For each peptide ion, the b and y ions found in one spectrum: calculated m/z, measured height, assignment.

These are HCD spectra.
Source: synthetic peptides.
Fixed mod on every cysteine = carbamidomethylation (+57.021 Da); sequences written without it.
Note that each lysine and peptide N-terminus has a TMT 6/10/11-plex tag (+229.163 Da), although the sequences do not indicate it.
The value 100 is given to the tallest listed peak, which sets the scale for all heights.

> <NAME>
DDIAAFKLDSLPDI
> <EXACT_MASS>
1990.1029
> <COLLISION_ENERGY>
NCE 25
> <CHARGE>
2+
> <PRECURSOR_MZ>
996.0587
#1 344.182[12%] (y3)
#2 345.197[6%] (b1)
#3 457.266[2%] (y4)
#4 460.224[10%] (b2)
#5 573.308[4%] (b3)
#6 610.358[3%] (b7++)
#7 644.345[4%] (b4)
#8 666.900[6%] (b8++)
#9 715.382[3%] (b5)
#10 724.414[61%] (b9++)
#11 767.930[13%] (b10++)
#12 823.964[6%] (y13++)
#13 824.472[100%] (b11++)
#14 862.451[3%] (b6)
#15 872.998[4%] (b12++)
#16 930.511[49%] (b13++)
#17 1129.667[2%] (y8)
#18 1531.893[2%] (y12)

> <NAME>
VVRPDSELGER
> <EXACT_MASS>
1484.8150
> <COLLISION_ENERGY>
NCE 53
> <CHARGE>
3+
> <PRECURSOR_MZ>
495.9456
#1 175.119[100%] (y1)
#2 181.095[3%] (y3++)
#3 292.708[10%] (b3++)
#4 304.162[4%] (y2)
#5 329.239[91%] (b1)
#6 341.234[1%] (b4++)
#7 361.183[16%] (y3)
#8 398.748[32%] (b5++)
#9 428.307[23%] (b2)
#10 442.264[3%] (b6++)
#11 474.267[20%] (y4)
#12 506.785[6%] (b7++)
#13 603.310[2%] (y5)
#14 690.342[16%] (y6)
#15 805.369[4%] (y7)
#16 902.421[6%] (y8)

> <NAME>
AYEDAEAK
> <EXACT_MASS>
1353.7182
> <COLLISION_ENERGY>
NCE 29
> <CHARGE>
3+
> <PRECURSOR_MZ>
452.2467
#1 376.276[58%] (y1)
#2 447.313[100%] (y2)
#3 464.271[57%] (b2)
#4 576.355[44%] (y3)
#5 593.313[22%] (b3)
#6 647.393[17%] (y4)
#7 708.340[24%] (b4)
#8 762.419[8%] (y5)
#9 779.377[5%] (b5)

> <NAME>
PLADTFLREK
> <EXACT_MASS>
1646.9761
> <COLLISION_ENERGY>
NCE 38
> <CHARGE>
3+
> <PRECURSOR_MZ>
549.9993
#1 376.276[17%] (y1)
#2 440.307[7%] (b2)
#3 505.318[17%] (y2)
#4 511.344[7%] (b3)
#5 511.813[100%] (y6++)
#6 572.340[3%] (b8++)
#7 604.845[7%] (y8++)
#8 626.371[48%] (b4)
#9 661.388[3%] (y9++)
#10 727.419[14%] (b5)
#11 874.487[7%] (b6)

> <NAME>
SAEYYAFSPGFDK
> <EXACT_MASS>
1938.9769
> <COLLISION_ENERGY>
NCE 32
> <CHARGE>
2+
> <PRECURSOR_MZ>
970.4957
#1 317.202[17%] (b1)
#2 376.276[100%] (y1)
#3 388.239[18%] (b2)
#4 491.303[14%] (y2)
#5 517.282[52%] (b3)
#6 638.371[5%] (y3)
#7 680.345[39%] (b4)
#8 695.393[6%] (y4)
#9 792.445[69%] (y5)
#10 843.409[33%] (b5)
#11 879.477[34%] (y6)
#12 914.446[37%] (b6)
#13 1026.546[17%] (y7)
#14 1061.514[23%] (b7)
#15 1097.583[15%] (y8)
#16 1148.546[20%] (b8)
#17 1260.646[6%] (y9)
#18 1423.710[2%] (y10)
#19 1564.716[1%] (b12)

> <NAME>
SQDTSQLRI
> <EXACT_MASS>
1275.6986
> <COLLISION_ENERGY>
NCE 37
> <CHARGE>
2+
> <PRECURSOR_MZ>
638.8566
#1 288.203[11%] (y2)
#2 317.202[22%] (b1)
#3 445.261[11%] (b2)
#4 560.288[100%] (b3)
#5 573.309[44%] (b8++)
#6 616.378[6%] (y5)
#7 661.335[22%] (b4)
#8 717.425[56%] (y6)
#9 748.367[17%] (b5)
#10 832.452[6%] (y7)
#11 876.426[28%] (b6)
#12 960.511[6%] (y8)
#13 989.510[11%] (b7)

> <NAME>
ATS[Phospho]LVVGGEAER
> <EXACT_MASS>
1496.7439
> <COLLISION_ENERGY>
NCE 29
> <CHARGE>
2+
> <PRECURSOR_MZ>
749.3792
#1 301.207[70%] (b1)
#2 304.162[9%] (y2)
#3 375.199[66%] (y3)
#4 402.255[44%] (b2)
#5 504.241[3%] (y4)
#6 561.263[11%] (y5)
#7 569.253[4%] (b3)
#8 618.284[72%] (y6)
#9 717.353[100%] (y7)
#10 781.406[37%] (b5)
#11 816.421[34%] (y8)
#12 880.474[27%] (b6)
#13 929.505[56%] (y9)
#14 937.496[5%] (b7)
#15 994.517[3%] (b8)
#16 1123.560[9%] (b9)
#17 1194.597[4%] (b10)
#18 1323.640[7%] (b11)

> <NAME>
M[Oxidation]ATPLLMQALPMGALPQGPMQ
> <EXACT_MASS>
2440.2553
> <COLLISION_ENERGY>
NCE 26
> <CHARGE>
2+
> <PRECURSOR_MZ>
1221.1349
#1 147.076[2%] (y1)
#2 278.117[1%] (y2)
#3 375.170[7%] (y3)
#4 432.191[17%] (y4)
#5 549.290[5%] (b3)
#6 560.250[1%] (y5)
#7 657.302[100%] (y6)
#8 759.427[2%] (b5)
#9 770.387[10%] (y7)
#10 872.511[4%] (b6)
#11 898.445[2%] (y9)
#12 1003.552[4%] (b7)
#13 1126.538[24%] (y11)
#14 1131.610[3%] (b8)
#15 1202.647[8%] (b9)
#16 1239.622[2%] (y12)
#17 1315.732[32%] (b10)
#18 1543.825[1%] (b12)
#19 1671.883[3%] (b14)
#20 1784.967[10%] (b15)